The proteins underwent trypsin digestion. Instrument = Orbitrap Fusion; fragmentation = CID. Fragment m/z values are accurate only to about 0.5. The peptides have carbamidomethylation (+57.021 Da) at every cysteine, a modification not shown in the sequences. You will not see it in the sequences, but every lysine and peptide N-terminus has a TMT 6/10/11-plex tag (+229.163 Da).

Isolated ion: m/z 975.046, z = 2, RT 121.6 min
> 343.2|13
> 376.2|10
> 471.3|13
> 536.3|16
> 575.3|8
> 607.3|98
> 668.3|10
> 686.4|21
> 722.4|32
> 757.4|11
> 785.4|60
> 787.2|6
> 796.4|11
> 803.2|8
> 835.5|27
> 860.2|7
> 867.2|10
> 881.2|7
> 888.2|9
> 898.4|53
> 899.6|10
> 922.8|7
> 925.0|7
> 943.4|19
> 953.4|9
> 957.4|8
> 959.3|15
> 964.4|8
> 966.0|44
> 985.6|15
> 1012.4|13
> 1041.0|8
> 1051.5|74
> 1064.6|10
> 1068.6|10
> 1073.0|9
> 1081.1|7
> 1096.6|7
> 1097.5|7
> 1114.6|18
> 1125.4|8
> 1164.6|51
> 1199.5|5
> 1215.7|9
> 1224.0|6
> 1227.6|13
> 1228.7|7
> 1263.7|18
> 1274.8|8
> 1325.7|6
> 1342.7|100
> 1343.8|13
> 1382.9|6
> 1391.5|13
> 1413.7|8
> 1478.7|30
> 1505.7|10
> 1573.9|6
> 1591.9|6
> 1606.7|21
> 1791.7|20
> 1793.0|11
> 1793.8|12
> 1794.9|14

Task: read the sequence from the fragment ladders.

Precursor m/z 975.046, charge 2+, neutral mass 1948.077 Da.

y series read C-terminus first; origin at water plus a proton (19.018):
y1 376.2: +357.2 = K(+229.16)
y2 536.3: +160.1 = C(+57.02)
y3 607.3: +71.0 = A
y4 722.4: +115.1 = D
y5 835.5: +113.1 = L/I
y6 964.4: +128.9 = E
y7 1051.5: +87.1 = S
y8 1164.6: +113.1 = L/I
y9 1263.7: +99.1 = V
y11 1478.7: +215.0 = possibly N + T, or Q + S (order not shown)
y12 1606.7: +128.0 = Q
Interval from the last y ion to the full peptide (MH+): 342.4 = L/I with the terminal +229.16

b fragments, read from the N-terminus, starting with one proton (1.007):
b1 343.2: +342.2 = L/I with the terminal +229.16
b2 471.3: +128.1 = Q
b4 686.4: +215.1 = possibly N + T, or Q + S (order not shown)
b5 785.4: +99.0 = V
b6 898.4: +113.0 = L/I
b7 985.6: +87.2 = S
b8 1114.6: +129.0 = E
b9 1227.6: +113.0 = L/I
b10 1342.7: +115.1 = D
b11 1413.7: +71.0 = A
b12 1573.9: +160.2 = C(+57.02)
Spacing between the final b ion and MH+ minus water: 357.2 = K(+229.16)

The steps fix LQ(215.1 Da)VLSELDACK, where a mass stands for residues that they leave open. Any L could be I.

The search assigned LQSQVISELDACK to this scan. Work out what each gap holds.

215.1: SQ, 215.091 by calculation
Total: 1948.071 Da calculated, 1948.077 Da from the precursor.

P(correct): 99%
Ions assigned:
343.2 → b_1
376.2 → y_1
471.3 → b_2
536.3 → y_2
607.3 → y_3
668.3 → b_4-18
686.4 → b_4
722.4 → y_4
757.4 → a_5
785.4 → b_5
835.5 → y_5
898.4 → b_6
899.6 → b_6 M+1
964.4 → y_6
966.0 → parent-18^2+
985.6 → b_7
1051.5 → y_7
1096.6 → b_8-18
1114.6 → b_8
1164.6 → y_8
1227.6 → b_9
1228.7 → b_9 M+1
1263.7 → y_9
1325.7 → b_10-17
1342.7 → b_10
1343.8 → b_10 M+1
1413.7 → b_11
1478.7 → y_11
1573.9 → b_12
1606.7 → y_12